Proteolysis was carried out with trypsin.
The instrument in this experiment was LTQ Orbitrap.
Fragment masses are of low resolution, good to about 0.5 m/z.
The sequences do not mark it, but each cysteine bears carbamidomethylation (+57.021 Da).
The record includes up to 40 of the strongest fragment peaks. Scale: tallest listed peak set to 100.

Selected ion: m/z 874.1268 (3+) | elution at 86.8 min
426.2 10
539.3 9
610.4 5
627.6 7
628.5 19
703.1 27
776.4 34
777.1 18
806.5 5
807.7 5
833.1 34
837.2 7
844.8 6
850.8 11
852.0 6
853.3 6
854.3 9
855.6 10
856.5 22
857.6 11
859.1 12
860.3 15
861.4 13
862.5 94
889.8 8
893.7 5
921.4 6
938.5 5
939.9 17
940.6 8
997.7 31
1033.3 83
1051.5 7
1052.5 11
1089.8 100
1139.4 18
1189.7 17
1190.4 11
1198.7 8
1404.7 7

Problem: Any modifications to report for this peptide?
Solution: Modifications to report: none.

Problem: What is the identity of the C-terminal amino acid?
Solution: That is arginine (R).

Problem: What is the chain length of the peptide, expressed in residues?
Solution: Length: 23 residues.

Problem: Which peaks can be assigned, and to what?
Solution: y19^2 1089.8, y18^2 1033.3, y14^2 833.1, y13^2 776.4, y17^2 997.7, y12^2 703.1, y20^2 1139.4, y16^2 939.9, y21^2 or y10-17 1189.7, b10-17 1052.5, b16-18^2 855.6, b4-17 426.2, b5-17 539.3, y15^2 889.8, b11-18 1198.7, b10-18 1051.5, y12 1404.7, b9-18 938.5, y6 806.5, b6-17 610.4, y7 893.7

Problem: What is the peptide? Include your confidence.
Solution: QNTVIADTLIFPTNQASPHHIFR
Certainty: 0.99

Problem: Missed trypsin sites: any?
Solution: None were missed.

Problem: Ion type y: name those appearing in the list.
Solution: y6, y7, y12, y13, y14, y15, y16, y17, y18, y19 and y20.

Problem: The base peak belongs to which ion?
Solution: m/z: 1089.8 | Ion: y19^2 | Description: the last 19 residues (IADTLIFPTNQASPHHIFR), charge 2+